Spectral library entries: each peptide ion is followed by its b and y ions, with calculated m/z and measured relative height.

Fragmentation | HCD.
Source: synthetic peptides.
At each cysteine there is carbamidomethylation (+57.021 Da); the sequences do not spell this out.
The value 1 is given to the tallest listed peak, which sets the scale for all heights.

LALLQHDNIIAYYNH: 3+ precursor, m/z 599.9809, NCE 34
m/z:156.077 | intensity:1.000 | ann:y1
m/z:905.484 | intensity:0.722 | ann:b8
m/z:185.128 | intensity:0.634 | ann:b2
m/z:667.283 | intensity:0.565 | ann:y5
m/z:1018.568 | intensity:0.565 | ann:b9
m/z:270.120 | intensity:0.497 | ann:y2
m/z:433.183 | intensity:0.393 | ann:y3
m/z:596.246 | intensity:0.353 | ann:y4
m/z:298.213 | intensity:0.213 | ann:b3
m/z:780.367 | intensity:0.182 | ann:y6
m/z:453.246 | intensity:0.115 | ann:b8^2
m/z:791.441 | intensity:0.112 | ann:b7
m/z:630.294 | intensity:0.101 | ann:y10^2
m/z:807.407 | intensity:0.062 | ann:y13^2
m/z:842.926 | intensity:0.050 | ann:y14^2
m/z:509.788 | intensity:0.045 | ann:b9^2
m/z:1122.521 | intensity:0.040 | ann:y9
m/z:750.865 | intensity:0.038 | ann:y12^2
m/z:1259.580 | intensity:0.036 | ann:y10
m/z:676.414 | intensity:0.035 | ann:b6
m/z:1131.652 | intensity:0.029 | ann:b10
m/z:411.297 | intensity:0.025 | ann:b4
m/z:539.355 | intensity:0.017 | ann:b5

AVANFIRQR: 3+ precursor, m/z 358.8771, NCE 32
m/z:452.759 | intensity:1.000 | ann:y7^2
m/z:502.293 | intensity:0.185 | ann:y8^2
m/z:417.241 | intensity:0.120 | ann:y6^2
m/z:175.119 | intensity:0.102 | ann:y1
m/z:171.113 | intensity:0.083 | ann:b2
m/z:303.178 | intensity:0.052 | ann:y2
m/z:360.219 | intensity:0.048 | ann:y5^2
m/z:719.431 | intensity:0.016 | ann:y5
m/z:286.685 | intensity:0.015 | ann:y4^2
m/z:572.363 | intensity:0.014 | ann:y4
m/z:459.279 | intensity:0.012 | ann:y3
m/z:833.474 | intensity:0.005 | ann:y6
m/z:230.143 | intensity:0.005 | ann:y3^2
m/z:242.150 | intensity:0.002 | ann:b3

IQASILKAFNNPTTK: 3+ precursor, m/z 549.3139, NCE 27
m/z:702.896 | intensity:1.000 | ann:y13^2
m/z:766.925 | intensity:0.297 | ann:y14^2
m/z:242.150 | intensity:0.212 | ann:b2
m/z:667.377 | intensity:0.175 | ann:y12^2
m/z:892.452 | intensity:0.089 | ann:y8
m/z:567.319 | intensity:0.065 | ann:y10^2
m/z:1020.547 | intensity:0.049 | ann:y9
m/z:821.415 | intensity:0.047 | ann:y7
m/z:623.861 | intensity:0.044 | ann:y11^2
m/z:510.777 | intensity:0.034 | ann:y9^2
m/z:313.187 | intensity:0.034 | ann:b3
m/z:446.261 | intensity:0.032 | ann:y4
m/z:674.347 | intensity:0.025 | ann:y6
m/z:248.160 | intensity:0.017 | ann:y2
m/z:147.113 | intensity:0.015 | ann:y1
m/z:560.304 | intensity:0.015 | ann:y5
m/z:1133.631 | intensity:0.013 | ann:y10
m/z:513.303 | intensity:0.009 | ann:b5
m/z:400.219 | intensity:0.006 | ann:b4
m/z:626.387 | intensity:0.004 | ann:b6
m/z:825.519 | intensity:0.003 | ann:b8
m/z:600.840 | intensity:0.003 | ann:b11^2

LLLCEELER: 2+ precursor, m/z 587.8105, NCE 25
m/z:948.445 | intensity:1.000 | ann:y7
m/z:835.361 | intensity:0.649 | ann:y6
m/z:227.175 | intensity:0.621 | ann:b2
m/z:474.726 | intensity:0.562 | ann:y7^2
m/z:675.331 | intensity:0.241 | ann:y5
m/z:531.268 | intensity:0.122 | ann:y8^2
m/z:340.259 | intensity:0.097 | ann:b3
m/z:1061.530 | intensity:0.095 | ann:y8
m/z:546.288 | intensity:0.083 | ann:y4
m/z:418.184 | intensity:0.070 | ann:y6^2
m/z:417.246 | intensity:0.045 | ann:y3
m/z:175.119 | intensity:0.041 | ann:y1
m/z:304.162 | intensity:0.037 | ann:y2
m/z:500.290 | intensity:0.024 | ann:b4
m/z:758.375 | intensity:0.018 | ann:b6
m/z:1000.502 | intensity:0.012 | ann:b8
m/z:629.333 | intensity:0.011 | ann:b5
m/z:871.459 | intensity:0.011 | ann:b7

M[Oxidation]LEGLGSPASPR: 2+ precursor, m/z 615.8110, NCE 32
m/z:671.347 | intensity:1.000 | ann:y7
m/z:841.453 | intensity:0.865 | ann:y9
m/z:970.495 | intensity:0.726 | ann:y10
m/z:261.127 | intensity:0.477 | ann:b2
m/z:527.294 | intensity:0.421 | ann:y5
m/z:390.169 | intensity:0.293 | ann:b3
m/z:784.431 | intensity:0.177 | ann:y8
m/z:614.326 | intensity:0.168 | ann:y6
m/z:447.191 | intensity:0.136 | ann:b4
m/z:272.172 | intensity:0.120 | ann:y2
m/z:1083.579 | intensity:0.076 | ann:y11
m/z:359.204 | intensity:0.072 | ann:y3
m/z:175.119 | intensity:0.054 | ann:y1
m/z:560.275 | intensity:0.043 | ann:b5
m/z:430.241 | intensity:0.016 | ann:y4
m/z:704.328 | intensity:0.016 | ann:b7
m/z:617.296 | intensity:0.011 | ann:b6

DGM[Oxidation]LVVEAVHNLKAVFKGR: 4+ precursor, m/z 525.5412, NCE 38
m/z:175.119 | intensity:1.000 | ann:y1
m/z:734.923 | intensity:0.762 | ann:y13^2
m/z:320.091 | intensity:0.533 | ann:b3
m/z:585.349 | intensity:0.518 | ann:y10^2
m/z:507.304 | intensity:0.446 | ann:y4
m/z:784.457 | intensity:0.397 | ann:y14^2
m/z:670.401 | intensity:0.363 | ann:y12^2
m/z:677.409 | intensity:0.361 | ann:y6
m/z:390.568 | intensity:0.204 | ann:y10^3
m/z:516.819 | intensity:0.204 | ann:y9^2
m/z:1032.631 | intensity:0.183 | ann:y9
m/z:634.883 | intensity:0.158 | ann:y11^2
m/z:805.504 | intensity:0.142 | ann:y7
m/z:606.372 | intensity:0.140 | ann:y5
m/z:833.991 | intensity:0.137 | ann:y15^2
m/z:360.235 | intensity:0.127 | ann:y3
m/z:173.056 | intensity:0.118 | ann:b2
m/z:523.307 | intensity:0.116 | ann:y14^3
m/z:254.156 | intensity:0.110 | ann:y4^2
m/z:339.208 | intensity:0.104 | ann:y6^2
m/z:232.140 | intensity:0.102 | ann:y2
m/z:918.588 | intensity:0.086 | ann:y8
m/z:1169.690 | intensity:0.086 | ann:y10
m/z:447.270 | intensity:0.072 | ann:y12^3
m/z:403.256 | intensity:0.066 | ann:y7^2

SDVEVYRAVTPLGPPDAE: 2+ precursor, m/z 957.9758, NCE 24
m/z:795.388 | intensity:1.000 | ann:y8
m/z:1120.563 | intensity:0.819 | ann:b10
m/z:528.230 | intensity:0.577 | ann:y5
m/z:1019.516 | intensity:0.492 | ann:b9
m/z:896.436 | intensity:0.464 | ann:y9
m/z:585.251 | intensity:0.416 | ann:y6
m/z:1387.722 | intensity:0.274 | ann:b13
m/z:1330.700 | intensity:0.242 | ann:b12
m/z:431.177 | intensity:0.106 | ann:y4
m/z:849.410 | intensity:0.080 | ann:b7
m/z:884.449 | intensity:0.066 | ann:b17^2
m/z:1385.706 | intensity:0.060 | ann:y13
m/z:530.246 | intensity:0.049 | ann:b5
m/z:920.447 | intensity:0.041 | ann:b8
m/z:1222.643 | intensity:0.041 | ann:y12
m/z:742.891 | intensity:0.037 | ann:y14^2
m/z:1066.542 | intensity:0.031 | ann:y11
m/z:1484.774 | intensity:0.027 | ann:y14
m/z:302.135 | intensity:0.025 | ann:b3
m/z:698.336 | intensity:0.022 | ann:y7
m/z:694.364 | intensity:0.022 | ann:b13^2
m/z:995.504 | intensity:0.018 | ann:y10
m/z:693.309 | intensity:0.015 | ann:b6
m/z:848.931 | intensity:0.011 | ann:b16^2
m/z:791.417 | intensity:0.009 | ann:b15^2
m/z:560.785 | intensity:0.008 | ann:b10^2
m/z:609.312 | intensity:0.005 | ann:b11^2
m/z:1613.817 | intensity:0.005 | ann:y15
m/z:219.098 | intensity:0.005 | ann:y2
m/z:203.066 | intensity:0.004 | ann:b2
m/z:1217.616 | intensity:0.004 | ann:b11
m/z:148.060 | intensity:0.003 | ann:y1
m/z:856.946 | intensity:0.002 | ann:y16^2

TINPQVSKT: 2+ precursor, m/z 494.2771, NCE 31
m/z:773.415 | intensity:1.000 | ann:y7
m/z:659.372 | intensity:0.896 | ann:y6
m/z:215.139 | intensity:0.625 | ann:b2
m/z:330.190 | intensity:0.211 | ann:y6^2
m/z:434.261 | intensity:0.195 | ann:y4
m/z:329.182 | intensity:0.176 | ann:b3
m/z:335.193 | intensity:0.126 | ann:y3
m/z:562.320 | intensity:0.108 | ann:y5
m/z:248.160 | intensity:0.080 | ann:y2
m/z:387.211 | intensity:0.071 | ann:y7^2
m/z:120.066 | intensity:0.060 | ann:y1
m/z:886.499 | intensity:0.024 | ann:y8
m/z:426.235 | intensity:0.018 | ann:b4
m/z:554.293 | intensity:0.015 | ann:b5
m/z:653.362 | intensity:0.008 | ann:b6

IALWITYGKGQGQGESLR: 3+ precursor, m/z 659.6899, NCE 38
m/z:931.459 | intensity:1.000 | ann:y9
m/z:185.128 | intensity:0.764 | ann:b2
m/z:175.119 | intensity:0.477 | ann:y1
m/z:1116.576 | intensity:0.469 | ann:y11
m/z:746.379 | intensity:0.435 | ann:y7
m/z:561.299 | intensity:0.240 | ann:y5
m/z:747.389 | intensity:0.221 | ann:y14^2
m/z:558.791 | intensity:0.213 | ann:y11^2
m/z:690.847 | intensity:0.196 | ann:y13^2
m/z:874.438 | intensity:0.194 | ann:y8
m/z:640.323 | intensity:0.189 | ann:y12^2
m/z:1279.639 | intensity:0.185 | ann:y12
m/z:298.213 | intensity:0.184 | ann:b3
m/z:1380.687 | intensity:0.167 | ann:y13
m/z:530.281 | intensity:0.159 | ann:y10^2
m/z:375.235 | intensity:0.146 | ann:y3
m/z:1059.554 | intensity:0.139 | ann:y10
m/z:484.292 | intensity:0.119 | ann:b4
m/z:288.203 | intensity:0.096 | ann:y2
m/z:689.358 | intensity:0.081 | ann:y6
m/z:1493.771 | intensity:0.043 | ann:y14
m/z:504.278 | intensity:0.040 | ann:y4
m/z:840.429 | intensity:0.034 | ann:y15^2

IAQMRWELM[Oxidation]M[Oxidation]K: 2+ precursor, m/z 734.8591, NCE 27
m/z:915.451 | intensity:1.000 | ann:b7
m/z:1028.535 | intensity:0.862 | ann:b8
m/z:147.113 | intensity:0.759 | ann:y1
m/z:642.799 | intensity:0.669 | ann:y9^2
m/z:678.317 | intensity:0.663 | ann:y10^2
m/z:1175.570 | intensity:0.617 | ann:b9
m/z:294.148 | intensity:0.581 | ann:y2
m/z:441.184 | intensity:0.437 | ann:y3
m/z:313.187 | intensity:0.354 | ann:b3
m/z:185.128 | intensity:0.318 | ann:b2
m/z:554.268 | intensity:0.292 | ann:y4
m/z:600.329 | intensity:0.223 | ann:b5
m/z:1284.590 | intensity:0.190 | ann:y9
m/z:1156.531 | intensity:0.181 | ann:y8